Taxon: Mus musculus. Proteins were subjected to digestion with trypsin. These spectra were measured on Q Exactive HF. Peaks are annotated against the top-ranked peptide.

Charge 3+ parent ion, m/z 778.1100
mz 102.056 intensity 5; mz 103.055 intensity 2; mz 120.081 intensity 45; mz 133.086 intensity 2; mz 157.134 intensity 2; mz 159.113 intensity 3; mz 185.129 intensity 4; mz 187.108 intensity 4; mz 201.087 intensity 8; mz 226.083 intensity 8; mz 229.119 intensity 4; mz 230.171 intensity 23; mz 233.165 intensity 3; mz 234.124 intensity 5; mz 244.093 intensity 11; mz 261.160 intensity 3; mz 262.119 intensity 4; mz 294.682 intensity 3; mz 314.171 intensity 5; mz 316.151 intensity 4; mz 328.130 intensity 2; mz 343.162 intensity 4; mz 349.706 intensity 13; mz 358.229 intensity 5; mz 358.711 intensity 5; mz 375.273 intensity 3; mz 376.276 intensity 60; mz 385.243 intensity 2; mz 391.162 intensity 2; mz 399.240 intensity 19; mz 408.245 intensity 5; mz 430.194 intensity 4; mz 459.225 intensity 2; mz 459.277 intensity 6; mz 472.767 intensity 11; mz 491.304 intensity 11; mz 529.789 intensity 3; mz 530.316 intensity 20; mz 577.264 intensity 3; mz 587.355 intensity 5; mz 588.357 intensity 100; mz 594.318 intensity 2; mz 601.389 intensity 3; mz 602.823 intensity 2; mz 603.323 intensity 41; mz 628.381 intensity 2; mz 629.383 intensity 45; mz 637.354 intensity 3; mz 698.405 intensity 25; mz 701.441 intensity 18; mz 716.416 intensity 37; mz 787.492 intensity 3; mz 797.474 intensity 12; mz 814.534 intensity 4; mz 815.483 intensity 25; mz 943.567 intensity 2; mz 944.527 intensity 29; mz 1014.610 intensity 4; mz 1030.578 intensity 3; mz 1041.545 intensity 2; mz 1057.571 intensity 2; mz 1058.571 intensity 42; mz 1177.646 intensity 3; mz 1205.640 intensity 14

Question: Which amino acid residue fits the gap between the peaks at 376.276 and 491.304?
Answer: Peak-to-peak difference 115.028; matches aspartate (D), residue mass 115.027.

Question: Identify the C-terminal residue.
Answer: Lysine, i.e. K.

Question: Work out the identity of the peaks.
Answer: 376.28 -> y1; 491.30 -> y2; 588.36 -> y3; 294.68 -> y3++; 701.44 -> y4; 943.57 -> y6; 1014.61 -> y7; 358.23 -> b1; 459.28 -> b2; 530.32 -> b3; 629.38 -> b4; 716.42 -> b5; 815.48 -> b6; 944.53 -> b7; 1058.57 -> b8; 1205.64 -> b9; 698.41 -> b5-H2O; 797.47 -> b6-H2O; 1041.55 -> b8-NH3; 601.39 -> a4; 787.49 -> a6; 1030.58 -> a8; 1177.65 -> a9; 157.13 -> IA-CO internal; 159.11 -> VS-CO internal; 185.13 -> IA internal; 187.11 -> VS internal; 201.09 -> AE internal; 226.08 -> EN-H2O internal; 229.12 -> VE internal; 233.17 -> FI-CO internal; 234.12 -> NF-CO internal; 244.09 -> EN internal; 261.16 -> FI internal; 262.12 -> NF internal; 314.17 -> IAE internal; 316.15 -> SVE internal; 343.16 -> VEN internal; 391.16 -> ENF internal; 430.19 -> SVEN internal; 102.06 -> immonium E; 120.08 -> immonium F; 230.17 -> cleaved tag

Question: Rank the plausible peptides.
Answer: [TMT6plex]-QTAVSVENFIAELLPDK[TMT6plex] [0.99]

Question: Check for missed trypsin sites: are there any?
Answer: No missed cleavages.

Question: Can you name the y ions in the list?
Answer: y1, y2, y3, y4, y6 and y7.